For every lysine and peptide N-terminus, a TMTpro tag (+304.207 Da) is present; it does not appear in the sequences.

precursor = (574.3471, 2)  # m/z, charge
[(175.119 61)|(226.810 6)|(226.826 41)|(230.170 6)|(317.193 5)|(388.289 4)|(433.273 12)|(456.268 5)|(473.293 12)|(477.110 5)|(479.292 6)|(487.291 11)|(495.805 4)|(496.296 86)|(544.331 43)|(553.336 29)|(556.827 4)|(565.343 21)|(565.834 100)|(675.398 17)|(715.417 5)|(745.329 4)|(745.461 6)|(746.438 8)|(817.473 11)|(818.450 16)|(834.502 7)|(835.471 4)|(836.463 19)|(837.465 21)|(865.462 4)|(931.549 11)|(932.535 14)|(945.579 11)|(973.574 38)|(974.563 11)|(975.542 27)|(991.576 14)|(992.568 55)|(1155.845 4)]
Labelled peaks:
m/z 175.119: y1
m/z 473.293: y4
m/z 715.417: y6
m/z 433.273: b1
m/z 675.398: b3
m/z 746.438: b4
m/z 817.473: b5
m/z 973.574: b6
m/z 487.291: b6++
m/z 456.268: y4-NH3
m/z 945.579: a6
m/z 565.343: p-H2O++
m/z 565.834: p-NH3++
Proposed sequence: QIEAARR, very likely, 90%
Modifications: only the fixed ones
Chemical formula: C42[13C]7H87N15[15N]2O14
Calculated monoisotopic mass: 1146.6794 Da
Bond coverage: 5 of 6
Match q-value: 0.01
Observed mass: 1146.680 Da

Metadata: Digestion enzyme: trypsin. Instrument used: Orbitrap Fusion Lumos.